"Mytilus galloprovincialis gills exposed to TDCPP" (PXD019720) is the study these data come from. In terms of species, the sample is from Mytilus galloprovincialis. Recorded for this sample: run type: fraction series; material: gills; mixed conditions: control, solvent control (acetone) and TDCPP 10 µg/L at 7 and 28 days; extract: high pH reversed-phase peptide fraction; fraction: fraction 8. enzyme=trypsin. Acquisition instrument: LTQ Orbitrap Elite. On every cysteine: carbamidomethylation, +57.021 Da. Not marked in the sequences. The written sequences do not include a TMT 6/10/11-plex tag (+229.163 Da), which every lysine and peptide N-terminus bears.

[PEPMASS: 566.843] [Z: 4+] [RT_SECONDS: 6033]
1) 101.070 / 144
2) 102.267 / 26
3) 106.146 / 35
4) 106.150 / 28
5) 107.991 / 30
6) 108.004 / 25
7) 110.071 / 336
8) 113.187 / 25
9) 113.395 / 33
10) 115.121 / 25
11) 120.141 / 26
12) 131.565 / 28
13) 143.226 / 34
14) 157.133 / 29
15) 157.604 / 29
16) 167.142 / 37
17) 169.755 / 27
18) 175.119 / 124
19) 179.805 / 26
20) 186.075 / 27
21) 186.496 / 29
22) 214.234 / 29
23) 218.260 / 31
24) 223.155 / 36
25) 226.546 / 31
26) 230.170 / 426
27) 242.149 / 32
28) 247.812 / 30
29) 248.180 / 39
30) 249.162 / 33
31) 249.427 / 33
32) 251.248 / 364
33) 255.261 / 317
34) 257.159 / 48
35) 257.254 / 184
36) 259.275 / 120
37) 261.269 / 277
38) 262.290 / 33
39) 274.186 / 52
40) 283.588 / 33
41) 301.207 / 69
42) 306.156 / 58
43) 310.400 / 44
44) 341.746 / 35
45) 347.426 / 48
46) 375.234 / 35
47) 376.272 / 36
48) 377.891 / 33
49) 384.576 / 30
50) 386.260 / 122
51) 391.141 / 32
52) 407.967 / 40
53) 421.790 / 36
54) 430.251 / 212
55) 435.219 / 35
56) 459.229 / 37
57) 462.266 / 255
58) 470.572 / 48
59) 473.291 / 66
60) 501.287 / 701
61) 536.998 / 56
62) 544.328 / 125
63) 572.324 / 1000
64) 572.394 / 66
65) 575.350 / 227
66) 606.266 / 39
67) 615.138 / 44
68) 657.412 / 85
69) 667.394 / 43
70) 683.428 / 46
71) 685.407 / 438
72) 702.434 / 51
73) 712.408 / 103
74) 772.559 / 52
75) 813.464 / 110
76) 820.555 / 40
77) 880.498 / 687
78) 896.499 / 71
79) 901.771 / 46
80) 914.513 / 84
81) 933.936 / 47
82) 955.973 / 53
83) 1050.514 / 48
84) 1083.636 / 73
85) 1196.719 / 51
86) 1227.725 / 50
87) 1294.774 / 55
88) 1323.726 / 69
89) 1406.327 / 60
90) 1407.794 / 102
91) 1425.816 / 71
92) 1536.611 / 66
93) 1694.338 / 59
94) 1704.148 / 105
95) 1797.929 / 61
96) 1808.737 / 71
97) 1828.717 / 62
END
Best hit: AEAALQTIKPAHISTVR (confidence 99%)
Explained intensity: 57% | Bond coverage: 14 of 16 | Protein: Dynein heavy chain, axonemal (MGAL_10B085544, A0A8B6FT09) | Location: 3303-3319 | Taxon: Mytilus galloprovincialis | Measured neutral mass: 2263.343 Da
Interpreted peaks: 101.070 -> immonium Q; 110.071 -> immonium H; 175.119 -> y1; 230.170 -> whole tag; 242.149 -> internal LQ; 257.159 -> y2-NH3; 274.186 -> y2; 301.207 -> b1; 306.156 -> internal PAH; 375.234 -> y3; 430.251 -> b2; 462.266 -> y4; 473.291 -> a3; 501.287 -> b3; 544.328 -> a4; 572.324 -> b4; 572.394 -> internal TIK; 575.350 -> y5; 657.412 -> a5; 667.394 -> b5-H2O; 685.407 -> b5; 712.408 -> y6; 813.464 -> b6; 880.498 -> y8; 896.499 -> b7-H2O; 914.513 -> b7